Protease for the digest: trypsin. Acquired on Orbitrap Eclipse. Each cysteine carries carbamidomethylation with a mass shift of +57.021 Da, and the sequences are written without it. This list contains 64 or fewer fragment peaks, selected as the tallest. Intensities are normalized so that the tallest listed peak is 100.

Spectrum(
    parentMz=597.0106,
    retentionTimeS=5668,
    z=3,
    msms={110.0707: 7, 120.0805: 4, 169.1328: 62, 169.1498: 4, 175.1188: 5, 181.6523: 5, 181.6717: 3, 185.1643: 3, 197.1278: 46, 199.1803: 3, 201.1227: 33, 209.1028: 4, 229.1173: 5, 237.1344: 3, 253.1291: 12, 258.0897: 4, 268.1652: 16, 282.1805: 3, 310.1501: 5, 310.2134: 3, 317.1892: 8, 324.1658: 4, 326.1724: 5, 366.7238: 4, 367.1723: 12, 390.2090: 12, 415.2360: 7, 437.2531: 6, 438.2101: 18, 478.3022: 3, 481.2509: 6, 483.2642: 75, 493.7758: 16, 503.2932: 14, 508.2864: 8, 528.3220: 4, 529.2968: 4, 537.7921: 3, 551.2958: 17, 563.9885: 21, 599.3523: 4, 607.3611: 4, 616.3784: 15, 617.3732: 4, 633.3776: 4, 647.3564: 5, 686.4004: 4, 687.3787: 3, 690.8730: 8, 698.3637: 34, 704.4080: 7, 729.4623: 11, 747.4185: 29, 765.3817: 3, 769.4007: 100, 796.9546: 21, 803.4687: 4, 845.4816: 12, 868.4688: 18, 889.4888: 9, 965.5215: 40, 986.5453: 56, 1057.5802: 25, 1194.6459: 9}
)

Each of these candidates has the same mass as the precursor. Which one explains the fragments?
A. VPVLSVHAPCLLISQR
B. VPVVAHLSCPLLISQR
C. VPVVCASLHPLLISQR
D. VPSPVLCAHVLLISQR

The peptide is VPVLSVHAPCLLISQR (A). Match counts for b and y ions: 19 for A, 12 for B, 9 for C and 9 for D.

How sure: 99%
Ion assignments: 175.1188 -> y1, 390.2090 -> y3, 503.2932 -> y4, 616.3784 -> y5, 729.4623 -> y6, 889.4888 -> y7, 986.5453 -> y8, 493.7758 -> y8 2+, 1057.5802 -> y9, 529.2968 -> y9 2+, 1194.6459 -> y10, 647.3564 -> y11 2+, 690.8730 -> y12 2+, 747.4185 -> y13 2+, 796.9546 -> y14 2+, 845.4816 -> y15 2+, 563.9885 -> y15 3+, 197.1278 -> b2, 366.7238 -> b7 2+, 803.4687 -> b8, 599.3523 -> y5-NH3, 478.3022 -> b5-H2O, 169.1328 -> a2, 201.1227 -> internal LS, 209.1028 -> internal HA, 237.1344 -> internal VH, 258.0897 -> internal PC, 310.2134 -> internal PVL, 324.1658 -> internal SVH, 437.2531 -> internal LSVH, 110.0707 -> imm. H